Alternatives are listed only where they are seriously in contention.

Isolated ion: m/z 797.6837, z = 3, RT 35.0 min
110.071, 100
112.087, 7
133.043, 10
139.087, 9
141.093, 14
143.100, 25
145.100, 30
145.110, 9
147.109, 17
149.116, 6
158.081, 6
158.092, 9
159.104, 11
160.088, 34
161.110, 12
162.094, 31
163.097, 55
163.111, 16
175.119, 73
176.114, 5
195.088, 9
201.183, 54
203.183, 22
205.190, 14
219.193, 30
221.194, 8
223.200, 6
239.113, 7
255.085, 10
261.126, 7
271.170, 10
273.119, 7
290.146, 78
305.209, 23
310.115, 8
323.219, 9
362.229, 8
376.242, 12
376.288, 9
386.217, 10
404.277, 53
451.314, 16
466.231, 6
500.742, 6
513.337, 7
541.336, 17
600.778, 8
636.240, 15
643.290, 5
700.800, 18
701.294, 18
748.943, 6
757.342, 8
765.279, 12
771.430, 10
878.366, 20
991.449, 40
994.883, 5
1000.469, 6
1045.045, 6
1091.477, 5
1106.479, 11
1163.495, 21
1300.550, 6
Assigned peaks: 175.119 is y1+ +R, 290.146 is y2+ +D, 636.240 is y5+ +C[+57.0215]AD, 765.279 is y6+ +E, 878.366 is y7+ +L, 991.449 is y8+ +L, 1106.479 is y9+ +D, 1163.495 is y10+ +G, 1300.550 is y11+ +H, 404.277 is b1+ +[+304.2054]-V, 541.336 is b2+ +H, 271.170 is b2++, 771.430 is b4+ +TE, 386.217 is b4++, 466.231 is b5++ +C[+57.0215], 1091.477 is b6+ +C[+57.0215], 643.290 is b8++ +HG, 700.800 is b9++ +D, 757.342 is b10++ +L, 158.092 is y1-NH3+, 273.119 is y2-NH3+, 310.115 is y5-NH3++, 376.288 is a1+, 513.337 is a2+, 195.088 is HG internal, 239.113 is HT internal, 110.071 is imm H, 112.087 is imm R-NH3, 133.043 is imm C(cam)
Best hit: [+304.2054]-VHTEC[+57.0215]C[+57.0215]HGDLLEC[+57.0215]ADDR (0.99)
Calculated mass: 2390.0356 Da | Precursor error: -2.7 ppm | Explained intensity: 52% | Bonds covered: 13 of 16 | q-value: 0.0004 | Source protein: Albumin (ALB, P02768) | Residues: 265-281 | Species: Homo sapiens | Precursor neutral mass: 2390.029 Da | Residues the ladder does not order: T3-E4, C13-D15

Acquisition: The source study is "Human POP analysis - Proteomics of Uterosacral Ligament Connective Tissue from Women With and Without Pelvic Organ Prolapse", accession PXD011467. The sample derives from Homo sapiens. For digestion, trypsin was used. The peptides were measured on Q Exactive.